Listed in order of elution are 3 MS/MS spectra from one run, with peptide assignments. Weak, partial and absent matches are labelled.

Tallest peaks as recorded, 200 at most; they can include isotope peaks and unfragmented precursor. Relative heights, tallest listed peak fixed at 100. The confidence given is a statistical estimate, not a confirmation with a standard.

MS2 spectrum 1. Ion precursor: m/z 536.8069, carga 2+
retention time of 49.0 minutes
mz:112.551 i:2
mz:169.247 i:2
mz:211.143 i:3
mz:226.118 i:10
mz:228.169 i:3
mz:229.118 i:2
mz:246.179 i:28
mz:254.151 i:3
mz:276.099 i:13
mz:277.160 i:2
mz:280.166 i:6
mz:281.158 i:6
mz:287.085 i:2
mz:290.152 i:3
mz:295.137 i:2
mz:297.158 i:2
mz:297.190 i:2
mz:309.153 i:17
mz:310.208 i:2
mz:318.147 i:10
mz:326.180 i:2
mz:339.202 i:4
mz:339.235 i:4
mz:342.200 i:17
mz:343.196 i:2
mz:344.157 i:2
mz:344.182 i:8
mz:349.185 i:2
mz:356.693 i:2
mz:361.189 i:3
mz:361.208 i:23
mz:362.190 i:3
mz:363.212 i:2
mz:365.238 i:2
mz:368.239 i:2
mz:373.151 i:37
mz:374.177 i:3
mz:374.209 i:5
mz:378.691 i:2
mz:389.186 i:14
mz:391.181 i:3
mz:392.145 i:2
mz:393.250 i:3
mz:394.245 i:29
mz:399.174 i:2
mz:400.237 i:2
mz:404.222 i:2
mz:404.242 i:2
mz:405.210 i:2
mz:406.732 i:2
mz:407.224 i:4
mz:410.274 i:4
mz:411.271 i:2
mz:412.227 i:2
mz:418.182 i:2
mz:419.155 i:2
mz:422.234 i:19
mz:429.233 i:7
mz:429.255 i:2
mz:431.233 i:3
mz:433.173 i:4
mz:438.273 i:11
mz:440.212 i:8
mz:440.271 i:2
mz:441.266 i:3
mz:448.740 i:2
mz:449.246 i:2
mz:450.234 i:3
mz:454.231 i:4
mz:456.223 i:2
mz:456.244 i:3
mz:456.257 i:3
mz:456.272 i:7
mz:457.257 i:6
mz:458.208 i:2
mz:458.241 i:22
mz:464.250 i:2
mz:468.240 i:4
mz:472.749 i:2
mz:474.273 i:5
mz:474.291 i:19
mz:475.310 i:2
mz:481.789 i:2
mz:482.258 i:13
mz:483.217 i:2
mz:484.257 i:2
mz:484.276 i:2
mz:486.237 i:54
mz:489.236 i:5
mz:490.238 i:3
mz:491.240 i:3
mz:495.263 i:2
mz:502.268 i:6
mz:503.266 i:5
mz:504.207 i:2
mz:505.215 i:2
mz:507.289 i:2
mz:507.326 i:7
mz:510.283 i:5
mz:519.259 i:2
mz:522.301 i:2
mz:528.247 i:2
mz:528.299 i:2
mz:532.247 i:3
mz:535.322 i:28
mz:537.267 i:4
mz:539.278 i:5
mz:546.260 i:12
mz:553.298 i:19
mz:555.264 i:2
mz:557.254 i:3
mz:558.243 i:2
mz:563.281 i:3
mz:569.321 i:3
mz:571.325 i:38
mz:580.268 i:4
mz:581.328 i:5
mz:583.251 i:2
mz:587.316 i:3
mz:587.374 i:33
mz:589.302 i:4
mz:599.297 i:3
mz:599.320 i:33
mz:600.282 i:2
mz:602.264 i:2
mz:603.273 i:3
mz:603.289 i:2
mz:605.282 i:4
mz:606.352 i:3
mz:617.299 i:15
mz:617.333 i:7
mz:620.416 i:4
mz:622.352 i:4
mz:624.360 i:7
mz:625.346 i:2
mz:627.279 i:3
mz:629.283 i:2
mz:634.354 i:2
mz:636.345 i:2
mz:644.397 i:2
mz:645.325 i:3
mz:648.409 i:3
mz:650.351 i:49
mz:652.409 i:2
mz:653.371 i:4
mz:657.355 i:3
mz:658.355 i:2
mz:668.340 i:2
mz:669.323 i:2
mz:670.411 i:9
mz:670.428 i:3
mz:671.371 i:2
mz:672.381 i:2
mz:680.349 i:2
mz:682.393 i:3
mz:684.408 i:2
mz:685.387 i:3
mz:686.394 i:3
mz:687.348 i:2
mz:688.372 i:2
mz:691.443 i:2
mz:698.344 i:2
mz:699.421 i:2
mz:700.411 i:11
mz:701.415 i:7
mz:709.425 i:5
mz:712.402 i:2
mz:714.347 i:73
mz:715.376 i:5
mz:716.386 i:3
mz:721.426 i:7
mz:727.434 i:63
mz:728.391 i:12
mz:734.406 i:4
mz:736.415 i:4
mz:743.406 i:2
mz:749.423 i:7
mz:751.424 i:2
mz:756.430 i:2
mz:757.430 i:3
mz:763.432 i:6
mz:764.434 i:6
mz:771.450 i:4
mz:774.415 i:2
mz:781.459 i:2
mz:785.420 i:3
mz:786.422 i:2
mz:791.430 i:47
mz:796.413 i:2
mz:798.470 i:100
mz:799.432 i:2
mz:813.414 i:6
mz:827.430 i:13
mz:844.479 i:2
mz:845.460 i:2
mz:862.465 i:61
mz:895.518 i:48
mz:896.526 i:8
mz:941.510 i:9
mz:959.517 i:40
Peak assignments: 211.143 -> b2, 226.118 -> internal-PAG, 228.169 -> y2-H2O, 246.179 -> y2, 276.099 -> internal-AGM(ox), 318.147 -> internal-GM(ox)L, 339.202 -> b4, 342.200 -> internal-LID, 343.196 -> y3-H2O, 344.182 -> y3-NH3, 361.208 -> y3, 373.151 -> internal-PAGM(ox), 374.209 -> internal-M(ox)LI, 389.186 -> internal-AGM(ox)L, 431.233 -> internal-GM(ox)LI, 441.266 -> internal-LIDV, 458.241 -> a5, 474.291 -> y4, 486.237 -> b5, 489.236 -> internal-M(ox)LID, 490.238 -> internal-M(ox)LID isotope, 528.299 -> precursor-NH3++, 535.322 -> b6-CH4SO, 571.325 -> a6, 587.374 -> y5, 599.320 -> b6, 648.409 -> b7-CH4SO, 670.411 -> y6-CH4SO, 684.408 -> a7, 712.402 -> b7, 727.434 -> y7-CH4SO, 734.406 -> y6, 763.432 -> b8-CH4SO, 764.434 -> b8-CH4SO isotope, 791.430 -> y7, 798.470 -> y8-CH4SO, 799.432 -> a8, 827.430 -> b8, 862.465 -> y8, 895.518 -> y9-CH4SO, 896.526 -> y9-CH4SO isotope, 941.510 -> y9-H2O, 959.517 -> y9
Possible peptides:
1. LPAGM(ox)LIDVK (99%)
Elemental formula: C48H85N11O14S | Monoisotopic mass: 1071.5998 Da | Precursor error: -0.5 ppm | From protein: Mucin-19-like (LOC106588549, A0ABM3E283) | Order taken from the database: V9-K10

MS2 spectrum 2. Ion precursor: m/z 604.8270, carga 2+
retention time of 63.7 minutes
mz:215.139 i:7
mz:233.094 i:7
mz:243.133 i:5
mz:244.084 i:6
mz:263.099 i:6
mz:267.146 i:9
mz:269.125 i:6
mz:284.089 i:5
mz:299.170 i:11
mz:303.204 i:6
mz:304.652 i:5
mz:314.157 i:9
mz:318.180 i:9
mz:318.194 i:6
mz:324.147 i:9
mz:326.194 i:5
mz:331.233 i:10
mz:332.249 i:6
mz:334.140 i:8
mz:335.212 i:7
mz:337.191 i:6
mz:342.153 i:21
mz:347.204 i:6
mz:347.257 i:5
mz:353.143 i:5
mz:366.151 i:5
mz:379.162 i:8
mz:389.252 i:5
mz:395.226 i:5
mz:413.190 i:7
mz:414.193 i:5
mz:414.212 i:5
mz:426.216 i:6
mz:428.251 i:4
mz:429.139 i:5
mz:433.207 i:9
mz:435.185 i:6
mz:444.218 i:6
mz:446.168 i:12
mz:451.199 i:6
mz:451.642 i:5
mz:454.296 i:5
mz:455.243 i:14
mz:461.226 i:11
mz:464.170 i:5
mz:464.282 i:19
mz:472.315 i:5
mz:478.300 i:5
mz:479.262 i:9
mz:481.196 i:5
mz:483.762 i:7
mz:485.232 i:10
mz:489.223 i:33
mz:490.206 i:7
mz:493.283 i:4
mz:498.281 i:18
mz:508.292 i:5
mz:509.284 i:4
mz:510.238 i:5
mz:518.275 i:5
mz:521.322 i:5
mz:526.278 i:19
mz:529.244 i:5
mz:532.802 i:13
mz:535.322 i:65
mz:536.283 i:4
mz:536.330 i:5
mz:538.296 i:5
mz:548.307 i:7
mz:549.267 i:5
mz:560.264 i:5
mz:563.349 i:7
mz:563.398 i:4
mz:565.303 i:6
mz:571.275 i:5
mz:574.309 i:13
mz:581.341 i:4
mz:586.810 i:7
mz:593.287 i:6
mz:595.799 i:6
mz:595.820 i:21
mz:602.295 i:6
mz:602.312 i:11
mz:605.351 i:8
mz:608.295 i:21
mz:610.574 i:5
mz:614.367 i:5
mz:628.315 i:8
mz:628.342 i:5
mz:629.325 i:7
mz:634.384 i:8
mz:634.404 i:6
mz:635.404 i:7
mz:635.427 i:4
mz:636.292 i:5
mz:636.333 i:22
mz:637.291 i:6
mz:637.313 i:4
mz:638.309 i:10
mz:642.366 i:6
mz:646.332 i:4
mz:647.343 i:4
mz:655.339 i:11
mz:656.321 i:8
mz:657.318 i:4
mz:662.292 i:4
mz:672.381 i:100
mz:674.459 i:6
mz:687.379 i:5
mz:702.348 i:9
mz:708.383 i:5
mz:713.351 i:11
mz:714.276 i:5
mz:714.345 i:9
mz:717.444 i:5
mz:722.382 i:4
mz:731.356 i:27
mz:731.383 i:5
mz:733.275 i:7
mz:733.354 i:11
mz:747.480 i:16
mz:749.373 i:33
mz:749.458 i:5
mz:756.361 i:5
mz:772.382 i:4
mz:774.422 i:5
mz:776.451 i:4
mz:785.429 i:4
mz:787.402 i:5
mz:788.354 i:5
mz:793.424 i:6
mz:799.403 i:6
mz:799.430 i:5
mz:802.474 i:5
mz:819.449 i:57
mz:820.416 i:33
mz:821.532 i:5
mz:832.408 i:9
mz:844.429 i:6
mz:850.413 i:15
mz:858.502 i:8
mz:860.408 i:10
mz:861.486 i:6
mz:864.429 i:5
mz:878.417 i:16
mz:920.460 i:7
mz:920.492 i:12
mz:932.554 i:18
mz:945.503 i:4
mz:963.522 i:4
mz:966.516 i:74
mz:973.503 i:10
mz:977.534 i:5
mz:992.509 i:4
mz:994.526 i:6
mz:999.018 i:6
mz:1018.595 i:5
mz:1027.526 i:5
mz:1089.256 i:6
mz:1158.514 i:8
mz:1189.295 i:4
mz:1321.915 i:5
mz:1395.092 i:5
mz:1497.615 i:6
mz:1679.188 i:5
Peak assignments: 215.139 -> a2, 243.133 -> b2, 318.180 -> internal-GFL, 331.233 -> y3, 342.153 -> internal-FHG, 478.300 -> y4, 483.762 -> y8++, 489.223 -> internal-FFHG, 535.322 -> y5, 536.330 -> y5 isotope, 595.820 -> precursor-H2O++, 656.321 -> b5-H2O, 657.318 -> b5-H2O isotope, 672.381 -> y6, 731.356 -> b6, 819.449 -> y7, 860.408 -> b7-H2O, 878.417 -> b7, 966.516 -> y8
Possible peptides:
1. EIFFHGFLAK (99%)
Elemental formula: C61H85N13O13 | Monoisotopic mass: 1207.6390 Da | Precursor error: +0.4 ppm | Order taken from the database: E1-I2, L8-K10

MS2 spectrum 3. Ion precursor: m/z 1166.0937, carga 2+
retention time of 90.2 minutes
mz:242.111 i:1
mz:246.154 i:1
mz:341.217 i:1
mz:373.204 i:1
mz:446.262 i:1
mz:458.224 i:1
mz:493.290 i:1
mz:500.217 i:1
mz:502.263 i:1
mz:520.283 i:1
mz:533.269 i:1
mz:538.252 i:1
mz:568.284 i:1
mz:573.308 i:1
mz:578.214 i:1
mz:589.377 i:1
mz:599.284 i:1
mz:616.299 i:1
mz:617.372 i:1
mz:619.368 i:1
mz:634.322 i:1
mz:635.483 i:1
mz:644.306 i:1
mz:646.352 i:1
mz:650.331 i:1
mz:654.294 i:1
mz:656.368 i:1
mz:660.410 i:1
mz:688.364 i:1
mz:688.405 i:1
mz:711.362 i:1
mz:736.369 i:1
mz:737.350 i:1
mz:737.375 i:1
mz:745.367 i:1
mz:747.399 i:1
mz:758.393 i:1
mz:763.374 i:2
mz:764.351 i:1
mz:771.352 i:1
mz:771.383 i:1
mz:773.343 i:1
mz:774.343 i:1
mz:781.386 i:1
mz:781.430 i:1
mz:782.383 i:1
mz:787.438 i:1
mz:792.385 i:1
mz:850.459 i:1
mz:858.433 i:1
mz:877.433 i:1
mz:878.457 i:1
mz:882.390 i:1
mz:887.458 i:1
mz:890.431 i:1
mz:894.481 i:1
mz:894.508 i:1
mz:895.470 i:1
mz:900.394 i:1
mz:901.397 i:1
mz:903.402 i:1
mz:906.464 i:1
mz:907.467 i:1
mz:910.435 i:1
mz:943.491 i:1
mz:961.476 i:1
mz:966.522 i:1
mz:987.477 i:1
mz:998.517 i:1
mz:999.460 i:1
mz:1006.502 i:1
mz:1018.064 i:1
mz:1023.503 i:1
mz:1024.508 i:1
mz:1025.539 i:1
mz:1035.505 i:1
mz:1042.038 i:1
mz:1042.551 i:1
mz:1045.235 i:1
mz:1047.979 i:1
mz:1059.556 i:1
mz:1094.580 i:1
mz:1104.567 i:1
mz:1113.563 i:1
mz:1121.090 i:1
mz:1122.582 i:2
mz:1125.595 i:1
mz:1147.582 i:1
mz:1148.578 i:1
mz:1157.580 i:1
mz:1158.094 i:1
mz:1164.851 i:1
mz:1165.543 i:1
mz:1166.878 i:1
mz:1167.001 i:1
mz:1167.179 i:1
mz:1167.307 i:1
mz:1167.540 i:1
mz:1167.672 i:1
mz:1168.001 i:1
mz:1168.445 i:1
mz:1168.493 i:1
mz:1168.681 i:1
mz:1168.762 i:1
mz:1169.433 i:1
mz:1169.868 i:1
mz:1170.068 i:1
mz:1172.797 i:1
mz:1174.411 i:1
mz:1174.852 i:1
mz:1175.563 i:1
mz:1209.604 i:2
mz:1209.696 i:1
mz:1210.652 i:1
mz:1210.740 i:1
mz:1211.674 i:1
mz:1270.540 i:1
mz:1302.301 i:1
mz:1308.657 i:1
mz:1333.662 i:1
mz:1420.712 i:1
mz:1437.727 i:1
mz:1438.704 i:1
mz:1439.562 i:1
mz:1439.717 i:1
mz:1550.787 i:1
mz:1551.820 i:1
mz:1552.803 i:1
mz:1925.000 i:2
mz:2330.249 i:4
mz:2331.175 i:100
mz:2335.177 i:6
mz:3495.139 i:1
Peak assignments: 246.154 -> y2, 502.263 -> b5-H2O, 520.283 -> b5, 616.299 -> b6-H2O, 634.322 -> b6, 763.374 -> b7-H2O, 764.351 -> b7-NH3, 771.352 -> y6, 781.386 -> b7, 877.433 -> b8-NH3, 882.390 -> y7-H2O, 894.481 -> b8, 900.394 -> y7, 901.397 -> y7 isotope, 906.464 -> y15++, 998.517 -> y17++, 999.460 -> y8, 1006.502 -> b9-NH3, 1023.503 -> b9, 1024.508 -> b9 isotope, 1042.038 -> y18++, 1094.580 -> a10, 1104.567 -> b10-H2O, 1122.582 -> b10, 1157.580 -> precursor-NH3++, 1209.604 -> y10, 1308.657 -> y11, 1420.712 -> y12-NH3, 1437.727 -> y12, 1550.787 -> y13, 1925.000 -> y16, 2331.175 -> precursor
Possible peptides:
1. FTSALNFIEVPLVEHDLC(cam)AR (60%)

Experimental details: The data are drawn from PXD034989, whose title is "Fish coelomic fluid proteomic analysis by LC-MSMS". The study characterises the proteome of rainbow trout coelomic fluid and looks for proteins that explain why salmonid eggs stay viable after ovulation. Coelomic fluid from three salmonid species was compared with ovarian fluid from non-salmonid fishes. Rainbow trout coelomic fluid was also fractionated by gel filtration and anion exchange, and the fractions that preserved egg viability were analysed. Protein cleavage by trypsin. The instrument used was timsTOF Pro.